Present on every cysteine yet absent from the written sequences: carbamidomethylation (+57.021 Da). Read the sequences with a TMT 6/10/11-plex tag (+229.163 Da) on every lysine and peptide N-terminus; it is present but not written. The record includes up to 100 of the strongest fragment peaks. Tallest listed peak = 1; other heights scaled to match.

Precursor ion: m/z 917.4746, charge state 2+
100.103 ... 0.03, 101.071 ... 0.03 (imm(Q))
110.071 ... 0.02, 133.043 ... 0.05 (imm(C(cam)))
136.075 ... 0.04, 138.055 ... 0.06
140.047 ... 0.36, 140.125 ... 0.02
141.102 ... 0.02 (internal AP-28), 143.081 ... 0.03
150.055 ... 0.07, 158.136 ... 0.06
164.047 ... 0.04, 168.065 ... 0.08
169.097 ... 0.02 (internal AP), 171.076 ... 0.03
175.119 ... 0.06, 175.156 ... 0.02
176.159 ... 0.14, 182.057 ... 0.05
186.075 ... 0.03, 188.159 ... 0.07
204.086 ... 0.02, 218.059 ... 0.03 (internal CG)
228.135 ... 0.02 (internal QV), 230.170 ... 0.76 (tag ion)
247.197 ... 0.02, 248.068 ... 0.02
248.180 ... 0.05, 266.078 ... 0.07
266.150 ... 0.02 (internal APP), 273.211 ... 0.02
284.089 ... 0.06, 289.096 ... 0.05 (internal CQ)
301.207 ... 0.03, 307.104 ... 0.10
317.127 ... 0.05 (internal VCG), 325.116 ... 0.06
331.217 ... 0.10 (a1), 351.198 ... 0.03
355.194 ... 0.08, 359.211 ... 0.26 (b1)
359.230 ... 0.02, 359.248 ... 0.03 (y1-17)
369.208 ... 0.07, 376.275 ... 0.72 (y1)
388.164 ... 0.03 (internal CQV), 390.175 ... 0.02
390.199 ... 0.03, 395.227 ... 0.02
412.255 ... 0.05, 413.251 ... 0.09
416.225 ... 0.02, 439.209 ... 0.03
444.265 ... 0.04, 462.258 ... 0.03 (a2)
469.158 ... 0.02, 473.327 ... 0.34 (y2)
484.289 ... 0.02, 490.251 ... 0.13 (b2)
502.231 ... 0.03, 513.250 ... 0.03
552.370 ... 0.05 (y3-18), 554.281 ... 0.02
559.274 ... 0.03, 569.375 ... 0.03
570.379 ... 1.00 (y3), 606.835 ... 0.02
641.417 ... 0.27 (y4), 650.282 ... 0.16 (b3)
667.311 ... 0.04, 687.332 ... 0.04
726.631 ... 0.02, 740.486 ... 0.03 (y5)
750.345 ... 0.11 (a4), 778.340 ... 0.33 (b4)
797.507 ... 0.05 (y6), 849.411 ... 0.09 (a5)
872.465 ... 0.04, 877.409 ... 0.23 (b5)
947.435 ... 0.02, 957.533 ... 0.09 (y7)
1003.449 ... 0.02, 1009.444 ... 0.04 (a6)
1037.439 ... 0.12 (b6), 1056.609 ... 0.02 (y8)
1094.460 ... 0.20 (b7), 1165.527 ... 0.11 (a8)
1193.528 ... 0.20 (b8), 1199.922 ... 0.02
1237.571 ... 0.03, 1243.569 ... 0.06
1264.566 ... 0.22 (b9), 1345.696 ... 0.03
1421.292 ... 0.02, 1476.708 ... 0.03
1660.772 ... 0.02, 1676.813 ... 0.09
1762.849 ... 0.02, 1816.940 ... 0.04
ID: EMCQVCGVAPPK - 99%
Formula: C72[13C]8H134N18[15N]2O22S3
Calculated monoisotopic mass: 1832.9353 Da
Matched intensity: 68%
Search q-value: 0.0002
Protein match: RRM domain-containing protein (NEMVEDRAFT_v1g244049, A7SAW4)
Position in protein: 442-453
Protein's organism: Nematostella vectensis
Precursor neutral mass: 1832.935 Da

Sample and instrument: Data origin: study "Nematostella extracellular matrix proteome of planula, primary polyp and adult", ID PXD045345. Species: Nematostella vectensis. Sample details: material: decellularized mesoglea (extracellular matrix). The protease here was trypsin. The instrument used was Q Exactive.